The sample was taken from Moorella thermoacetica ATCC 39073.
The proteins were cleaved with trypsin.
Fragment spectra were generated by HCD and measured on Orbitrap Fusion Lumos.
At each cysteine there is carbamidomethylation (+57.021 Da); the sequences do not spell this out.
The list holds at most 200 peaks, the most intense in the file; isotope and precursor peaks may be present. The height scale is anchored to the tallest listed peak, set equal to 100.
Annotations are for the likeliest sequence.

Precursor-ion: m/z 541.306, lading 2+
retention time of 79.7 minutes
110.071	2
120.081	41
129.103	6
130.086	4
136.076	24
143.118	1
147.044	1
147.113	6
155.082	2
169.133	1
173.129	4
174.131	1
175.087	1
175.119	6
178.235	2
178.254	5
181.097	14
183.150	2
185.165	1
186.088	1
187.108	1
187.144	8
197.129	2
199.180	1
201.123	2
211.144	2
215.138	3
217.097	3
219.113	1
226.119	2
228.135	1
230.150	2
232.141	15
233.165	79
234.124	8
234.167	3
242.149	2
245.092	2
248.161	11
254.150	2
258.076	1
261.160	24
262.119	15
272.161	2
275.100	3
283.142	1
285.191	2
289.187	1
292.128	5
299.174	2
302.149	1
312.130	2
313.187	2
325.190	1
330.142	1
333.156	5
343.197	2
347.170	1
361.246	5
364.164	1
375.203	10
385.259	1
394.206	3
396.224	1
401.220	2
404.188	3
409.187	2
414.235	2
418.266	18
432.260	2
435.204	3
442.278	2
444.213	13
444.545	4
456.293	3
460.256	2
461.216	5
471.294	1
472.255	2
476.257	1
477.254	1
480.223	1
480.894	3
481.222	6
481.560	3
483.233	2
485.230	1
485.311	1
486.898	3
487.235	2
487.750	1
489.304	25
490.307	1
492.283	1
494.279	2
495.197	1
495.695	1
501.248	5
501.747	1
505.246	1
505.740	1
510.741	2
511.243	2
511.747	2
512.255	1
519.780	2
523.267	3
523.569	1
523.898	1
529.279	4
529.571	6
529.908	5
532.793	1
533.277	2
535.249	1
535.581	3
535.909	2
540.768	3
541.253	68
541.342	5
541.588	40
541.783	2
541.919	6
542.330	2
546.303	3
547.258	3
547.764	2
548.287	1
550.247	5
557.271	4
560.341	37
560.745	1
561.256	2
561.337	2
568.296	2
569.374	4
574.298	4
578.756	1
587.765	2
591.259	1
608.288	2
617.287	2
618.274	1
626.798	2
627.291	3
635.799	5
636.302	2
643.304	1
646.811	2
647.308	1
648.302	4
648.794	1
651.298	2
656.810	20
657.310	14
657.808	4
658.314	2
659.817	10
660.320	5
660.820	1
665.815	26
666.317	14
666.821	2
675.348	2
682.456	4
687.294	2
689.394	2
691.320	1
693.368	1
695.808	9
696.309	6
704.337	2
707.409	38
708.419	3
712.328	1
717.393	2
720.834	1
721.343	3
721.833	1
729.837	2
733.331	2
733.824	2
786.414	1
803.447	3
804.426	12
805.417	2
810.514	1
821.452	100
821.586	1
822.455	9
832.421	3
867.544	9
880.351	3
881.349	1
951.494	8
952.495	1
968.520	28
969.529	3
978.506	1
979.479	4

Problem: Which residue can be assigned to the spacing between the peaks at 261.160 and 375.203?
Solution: Delta = 114.043; match: asparagine (N) (residue mass 114.043).

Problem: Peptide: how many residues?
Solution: Number of residues: 10.

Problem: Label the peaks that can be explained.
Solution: y8 (821.452) | a2 (233.165) | imm(F) (120.081) | y7 (707.409) | y6 (560.341) | y9 (968.520) | y5 (489.304) | b2 (261.160) | y4 (418.266) | int FN (262.119) | y8-NH3 (804.426) | y2 (248.161) | b3 (375.203) | y8 iso1 (822.455) | int FN-CO (234.124) | int LT-CO (187.144) | y9-NH3 (951.494) | y1 (147.113) | y1-H2O (129.103) | y3 (361.246) | int NFA (333.156) | y1-NH3 (130.086) | y8-H2O (803.447) | int LT (215.138) | a2 iso1 (234.167) | y7 iso1 (708.419) | y9 iso1 (969.529) | int FNF (409.187) | int AAGL (313.187) | y2-H2O (230.150) | int AGLT (343.197) | b7-NH3 (704.337) | y7-H2O (689.394) | int AGL (242.149) | int LT-H2O (197.129) | y6-NH3++ (272.161) | int FA (219.113) | y5 iso1 (490.307) | precursor-NH3++ (532.793) | int FAAG (347.170) | y9-NH3 iso1 (952.495) | b4-NH3 (505.246) | int FNFA (480.223) | y5-H2O (471.294)

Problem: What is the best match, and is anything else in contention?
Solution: LFNFAAGLTK
Confidence in the match: 0.99
Other candidates: none close

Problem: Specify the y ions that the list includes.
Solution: y1, y2, y3, y4, y5, y6, y7, y8 and y9.

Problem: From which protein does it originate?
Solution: Aldehyde ferredoxin oxidoreductase (Moth_0722, Q2RKJ9), residues 535 to 544; the same sequence is also encoded elsewhere (other genes: 2).

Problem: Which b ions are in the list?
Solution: b2 and b3.

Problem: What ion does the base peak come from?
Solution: The m/z 821.452 peak is y8, meaning the last 8 residues (NFAAGLTK), charge 1+.